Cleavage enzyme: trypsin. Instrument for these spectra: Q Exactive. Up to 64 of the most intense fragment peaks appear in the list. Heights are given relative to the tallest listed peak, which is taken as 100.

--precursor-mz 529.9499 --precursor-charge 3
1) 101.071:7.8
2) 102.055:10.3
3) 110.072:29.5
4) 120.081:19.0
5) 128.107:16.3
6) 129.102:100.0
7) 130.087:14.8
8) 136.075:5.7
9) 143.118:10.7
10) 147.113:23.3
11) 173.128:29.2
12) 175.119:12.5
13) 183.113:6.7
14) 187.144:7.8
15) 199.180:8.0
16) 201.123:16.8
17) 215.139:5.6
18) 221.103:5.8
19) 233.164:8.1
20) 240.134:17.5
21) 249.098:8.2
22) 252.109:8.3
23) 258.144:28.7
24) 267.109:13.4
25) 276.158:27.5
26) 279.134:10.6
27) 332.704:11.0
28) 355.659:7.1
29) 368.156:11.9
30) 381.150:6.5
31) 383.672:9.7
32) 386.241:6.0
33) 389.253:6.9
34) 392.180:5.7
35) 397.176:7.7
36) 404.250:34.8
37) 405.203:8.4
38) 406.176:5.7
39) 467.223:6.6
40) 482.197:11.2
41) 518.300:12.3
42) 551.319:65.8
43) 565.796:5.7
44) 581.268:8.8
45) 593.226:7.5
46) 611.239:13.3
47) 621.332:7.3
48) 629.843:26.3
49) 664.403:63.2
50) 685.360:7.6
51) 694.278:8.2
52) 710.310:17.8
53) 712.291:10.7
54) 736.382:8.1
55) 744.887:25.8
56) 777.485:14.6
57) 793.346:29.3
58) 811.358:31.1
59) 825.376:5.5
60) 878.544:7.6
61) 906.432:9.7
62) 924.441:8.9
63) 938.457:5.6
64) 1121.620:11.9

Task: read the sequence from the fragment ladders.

The precursor m/z of 529.9499 at charge 3+ translates to a neutral mass of 1586.828 Da.

Reading the y ions from the C-terminus, with water plus a proton (19.018) as the start:
y1 147.113: +128.095 = K
y2 276.158: +129.045 = E
y3 404.250: +128.092 = K
y4 551.319: +147.069 = F
y5 664.403: +113.084 = L/I
y6 777.485: +113.082 = L/I
y? 1121.620: +344.135 = an open gap
From the last y ion to the whole peptide (MH+): 466.22 = an open gap

Reading from the N-terminal end, the b series starts at a proton (1.007):
b2 201.123: +200.116 = a gap, perhaps L/I + S, or T + V
b4 467.223: +266.100 = a gap, perhaps E + H
b5 581.268: +114.045 = N
b6 710.310: +129.042 = E
b7 811.358: +101.048 = T
b8 924.441: +113.083 = L/I

These singly charged ions give only part of the sequence: [200.116 Da][266.100 Da]NETLLFKEK. Any L could be I.

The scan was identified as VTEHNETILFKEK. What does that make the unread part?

- VT: calculated 200.116, observed 200.116
- EH: calculated 266.102, observed 266.100
Its calculated mass is 1586.830 Da, and the precursor gives 1586.828.

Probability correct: 99%
Peak annotations:
ion	m/z
y1	147.113
y2	276.158
y3	404.250
y4	551.319
y5	664.403
y5++	332.704
y6	777.485
y9	1121.620
y10++	629.843
y12++	744.887
b2	201.123
b4	467.223
b5	581.268
b6	710.310
b6++	355.659
b7	811.358
b8	924.441
y1-H2O	129.102
y1-NH3	130.087
y2-H2O	258.144
y3-H2O	386.241
y10-NH3++	621.332
y11-H2O++	685.360
y12-NH3++	736.382
b2-H2O	183.113
b7-H2O	793.346
b7-H2O++	397.176
b8-H2O	906.432
a2	173.128
internal TI-CO	187.144
internal TI	215.139
internal EH-H2O	249.098
internal HN	252.109
internal EH	267.109
internal TEH	368.156
internal EHN	381.150
internal LFK	389.253
internal TEHN	482.197
internal LFKE	518.300
E immonium	102.055
H immonium	110.072
F immonium	120.081